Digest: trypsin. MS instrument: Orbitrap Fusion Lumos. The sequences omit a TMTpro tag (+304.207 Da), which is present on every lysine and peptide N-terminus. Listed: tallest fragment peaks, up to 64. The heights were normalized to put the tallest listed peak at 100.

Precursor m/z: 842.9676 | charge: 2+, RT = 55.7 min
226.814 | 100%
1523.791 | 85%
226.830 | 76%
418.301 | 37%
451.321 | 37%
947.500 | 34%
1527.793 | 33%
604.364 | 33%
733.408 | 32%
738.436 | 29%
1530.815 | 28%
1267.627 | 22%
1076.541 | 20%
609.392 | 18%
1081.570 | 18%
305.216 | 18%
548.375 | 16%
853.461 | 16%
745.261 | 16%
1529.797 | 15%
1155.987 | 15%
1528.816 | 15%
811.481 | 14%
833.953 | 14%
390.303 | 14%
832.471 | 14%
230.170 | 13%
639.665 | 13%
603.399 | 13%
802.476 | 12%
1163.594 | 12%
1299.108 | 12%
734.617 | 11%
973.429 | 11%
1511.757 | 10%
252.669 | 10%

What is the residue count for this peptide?
10 residues in total.

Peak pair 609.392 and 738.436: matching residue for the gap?
The gap amounts to 129.044; the matching residue is glutamate (E) at residue mass 129.043.

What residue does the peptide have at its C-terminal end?
Lysine (K)

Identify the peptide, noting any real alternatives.
1. LADEVDESAK 99%

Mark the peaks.
b1 (418.301), y1 (451.321), b6 (947.500), b3 (604.364), b4 (733.408), y4 (738.436), y9 (1267.627), b7 (1076.541), y3 (609.392), y7 (1081.570), tag ion (305.216), y5 (853.461), p-H2O++ (833.953), a1 (390.303), b5 (832.471), b8 (1163.594)

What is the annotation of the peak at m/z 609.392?
That peak, m/z 609.392, is y3: the last 3 residues (SAK), charge 1+.

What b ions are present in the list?
b1, b3, b4, b5, b6, b7 and b8.